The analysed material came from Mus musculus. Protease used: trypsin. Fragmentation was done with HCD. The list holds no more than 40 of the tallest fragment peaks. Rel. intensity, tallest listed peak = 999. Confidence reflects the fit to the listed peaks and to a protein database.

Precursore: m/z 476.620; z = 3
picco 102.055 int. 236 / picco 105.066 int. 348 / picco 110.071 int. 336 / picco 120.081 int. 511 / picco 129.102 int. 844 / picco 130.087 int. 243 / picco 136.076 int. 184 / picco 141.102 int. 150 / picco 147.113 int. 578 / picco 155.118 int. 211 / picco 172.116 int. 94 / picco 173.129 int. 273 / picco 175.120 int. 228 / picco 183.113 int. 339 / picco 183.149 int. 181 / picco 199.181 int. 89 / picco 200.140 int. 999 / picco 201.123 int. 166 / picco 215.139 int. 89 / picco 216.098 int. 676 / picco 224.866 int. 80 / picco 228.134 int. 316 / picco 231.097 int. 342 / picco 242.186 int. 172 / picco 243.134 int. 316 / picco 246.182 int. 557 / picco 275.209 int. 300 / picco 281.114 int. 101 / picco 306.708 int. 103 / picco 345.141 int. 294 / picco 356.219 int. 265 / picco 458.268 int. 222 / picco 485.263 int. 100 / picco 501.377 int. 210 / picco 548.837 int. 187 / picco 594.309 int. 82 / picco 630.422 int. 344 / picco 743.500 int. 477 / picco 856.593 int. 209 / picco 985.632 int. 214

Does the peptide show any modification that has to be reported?
Negative.

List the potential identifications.
NLSQEIIELLKK
Confidence: near certain, 99%

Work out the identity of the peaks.
mz,ion
200.14,a2
129.10,y1-H2O
147.11,y1
743.50,y6
630.42,y5
228.13,b2
275.21,y2
345.14,int. SQE
356.22,int. EII
130.09,y1-NH3
102.06,immonium E
985.63,y8
501.38,y4
856.59,y7
548.84,y9-NH3++
306.71,y5-H2O++
485.26,int. EIIE

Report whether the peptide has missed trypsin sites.
Missed cleavage count: 1; located after K11.

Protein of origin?
Small subunit processome component 20 homolog (Utp20, Q5XG71), residues 2694 to 2705.

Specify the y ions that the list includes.
y1, y2, y4, y5, y6, y7 and y8.

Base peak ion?
It is a2 at m/z 200.140: the first 2 residues (NL), charge 1+, minus CO.